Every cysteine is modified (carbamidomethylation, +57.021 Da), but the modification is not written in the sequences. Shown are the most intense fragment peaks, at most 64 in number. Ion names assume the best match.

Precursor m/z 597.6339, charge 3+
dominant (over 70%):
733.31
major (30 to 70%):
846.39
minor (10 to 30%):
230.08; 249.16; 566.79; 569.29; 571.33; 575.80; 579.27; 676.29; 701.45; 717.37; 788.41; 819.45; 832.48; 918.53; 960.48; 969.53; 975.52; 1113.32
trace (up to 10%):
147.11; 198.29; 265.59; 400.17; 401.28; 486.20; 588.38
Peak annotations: 147.11: y1 | 230.08: b2 | 676.29: y6 | 733.31: y7 | 846.39: y8
Possible sequences:
1. NDLGVGYLLIGDNDNAK: fairly confident
PTMs: none
Monoisotopic mass: 1789.8846 Da
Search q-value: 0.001
Source protein: Aspartyl/asparaginyl beta-hydroxylase (ASPH, Q12797)
Position in protein: 458-474
Species: Homo sapiens

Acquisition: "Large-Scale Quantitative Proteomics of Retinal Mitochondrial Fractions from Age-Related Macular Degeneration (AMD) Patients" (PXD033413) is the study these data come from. The sample was prepared from Homo sapiens. Recorded for this sample: material: retinal pigment epithelium, organelle-enriched fraction; clinical group: no AMD (Minnesota Grading System stage 1). The digestion used trypsin. The instrument in this experiment was Orbitrap Fusion Lumos.